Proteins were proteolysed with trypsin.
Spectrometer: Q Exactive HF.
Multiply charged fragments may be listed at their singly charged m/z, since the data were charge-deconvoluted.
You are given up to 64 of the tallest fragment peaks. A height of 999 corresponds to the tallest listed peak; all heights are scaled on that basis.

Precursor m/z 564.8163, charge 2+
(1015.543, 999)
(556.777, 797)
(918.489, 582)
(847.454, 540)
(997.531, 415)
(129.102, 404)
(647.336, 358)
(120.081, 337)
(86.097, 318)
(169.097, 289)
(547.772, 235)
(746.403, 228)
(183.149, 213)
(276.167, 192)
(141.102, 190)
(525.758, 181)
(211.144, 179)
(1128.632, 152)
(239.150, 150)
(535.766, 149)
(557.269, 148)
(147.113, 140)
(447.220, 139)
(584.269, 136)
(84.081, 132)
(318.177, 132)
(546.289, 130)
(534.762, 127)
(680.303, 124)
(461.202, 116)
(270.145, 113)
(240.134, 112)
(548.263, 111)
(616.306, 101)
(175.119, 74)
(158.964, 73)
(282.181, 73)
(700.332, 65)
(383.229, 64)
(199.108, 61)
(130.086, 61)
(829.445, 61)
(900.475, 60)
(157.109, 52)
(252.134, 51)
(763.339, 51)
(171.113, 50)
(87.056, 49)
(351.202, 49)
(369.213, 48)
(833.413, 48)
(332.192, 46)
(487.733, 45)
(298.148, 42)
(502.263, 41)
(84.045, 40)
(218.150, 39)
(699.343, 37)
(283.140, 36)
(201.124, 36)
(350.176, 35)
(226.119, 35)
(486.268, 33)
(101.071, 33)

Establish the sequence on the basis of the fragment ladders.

Neutral precursor mass: 1127.618 Da, from m/z 564.8163 at charge 2+.

In the y series, reading runs from the C-terminus and begins at water plus a proton (19.018):
y1 147.113: +128.095 = K
y3 318.177: +171.064 = maybe G + N; order not shown
y4 447.220: +129.043 = E
y5 546.289: +99.069 = V
y6 647.336: +101.047 = T
y7 746.403: +99.067 = V
y8 847.454: +101.051 = T
y9 918.489: +71.035 = A
y10 1015.543: +97.054 = P
What is left from the last y ion to MH+: 113.08 = L/I

b ladder from the N-terminus, baseline proton = 1.007:
b2 211.144: +210.137 = maybe L/I + P; order not shown
b3 282.181: +71.037 = A
b4 383.229: +101.048 = T

Reading, N- to C-terminus: LPATVTVE{171.064}K (unresolved stretches are given as masses). Leu and Ile weigh the same, so both are written L.

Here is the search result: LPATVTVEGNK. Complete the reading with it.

GN weighs 171.064, for the gap of 171.064.
Whole peptide: calculated 1127.619 Da, measured 1127.618.

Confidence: 99%
Peak identities: 1015.54 y10, 918.49 y9, 847.45 y8, 997.53 y10-H2O, 129.10 y1-H2O, 647.34 y6, 86.10 L/I immonium, 169.10 int. PA, 746.40 y7, 183.15 a2, 141.10 int. PA-CO, 211.14 b2, 1128.63 parent, 147.11 y1, 447.22 y4, 84.08 K-NH3 immonium, 318.18 y3, 546.29 y5, 270.15 int. PAT, 282.18 b3, 383.23 b4, 130.09 y1-NH3, 829.45 y8-H2O, 900.48 y9-H2O, 252.13 int. PAT-H2O, 87.06 N immonium, 369.21 int. PATV, 84.05 E-H2O immonium, 201.12 int. TV